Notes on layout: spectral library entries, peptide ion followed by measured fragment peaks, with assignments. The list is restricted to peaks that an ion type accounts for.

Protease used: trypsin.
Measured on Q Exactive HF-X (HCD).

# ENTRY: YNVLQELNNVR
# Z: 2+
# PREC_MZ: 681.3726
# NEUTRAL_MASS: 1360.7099
         Product m/z    RelativeIntensity           Annotation
--------------------------------------------------------------
             101.072                    4                Imm-Q
             136.077                   46                Imm-Y
             175.123                   10                   y1
             250.122                    6                   a2
             261.091                   11               b2-NH3
             274.191                    3                   y2
             278.117                  100                   b2
             327.207                    3         internal-NVL
             377.187                   35                   b3
             388.234                    4                   y3
             427.733                    2             y7-H2O++
             462.276                    2                   a4
             490.268                    2                   b4
             502.280                   13                   y4
             615.365                   17                   y5
             744.409                   29                   y6
             854.462                    3               y7-H2O
             855.445                    9               y7-NH3
             872.469                   53                   y7
             968.521                    3               y8-NH3
             985.555                   48                   y8
            1084.623                   18                   y9
            1198.672                    2                  y10
Assignment confidence: 99%